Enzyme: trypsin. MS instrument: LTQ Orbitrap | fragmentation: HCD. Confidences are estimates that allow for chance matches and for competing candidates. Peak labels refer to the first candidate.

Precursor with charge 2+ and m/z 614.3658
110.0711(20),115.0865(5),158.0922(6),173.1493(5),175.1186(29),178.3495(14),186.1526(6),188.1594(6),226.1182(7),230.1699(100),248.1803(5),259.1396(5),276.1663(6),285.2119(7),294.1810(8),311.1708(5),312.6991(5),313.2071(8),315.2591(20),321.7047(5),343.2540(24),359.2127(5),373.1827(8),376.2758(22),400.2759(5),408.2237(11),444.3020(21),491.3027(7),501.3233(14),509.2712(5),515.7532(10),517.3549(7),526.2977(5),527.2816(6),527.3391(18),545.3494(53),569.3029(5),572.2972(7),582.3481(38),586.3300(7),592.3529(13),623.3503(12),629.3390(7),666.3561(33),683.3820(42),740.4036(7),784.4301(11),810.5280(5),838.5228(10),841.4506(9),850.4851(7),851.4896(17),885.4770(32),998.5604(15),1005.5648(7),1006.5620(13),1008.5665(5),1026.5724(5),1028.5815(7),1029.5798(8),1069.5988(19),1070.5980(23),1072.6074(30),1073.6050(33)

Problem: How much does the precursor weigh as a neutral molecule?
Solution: Neutral mass = 2 × (m/z − 1.00728) = 1226.717 Da.

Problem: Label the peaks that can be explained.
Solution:
- 230.1699: intact tag
- 545.3494: b3
- 683.3820: y6
- 666.3561: y6-NH3
- 885.4770: y8
- 175.1186: y1
- 343.2540: b1
- 444.3020: b2
- 315.2591: a1
- 527.3391: b3-H2O
- 784.4301: y7
- 408.2237: int PPVN
- 838.5228: b6
- 373.1827: y3-NH3
- 294.1810: int PPV
- 517.3549: a3
- 586.3300: y5
- 158.0922: y1-NH3
- 276.1663: y2
- 509.2712: int PPVNT
- 810.5280: a6
- 259.1396: y2-NH3
- 569.3029: y5-NH3
- 311.1708: int PVN

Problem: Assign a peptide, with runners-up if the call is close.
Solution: (tmt)-LTTPPVNTR, 99%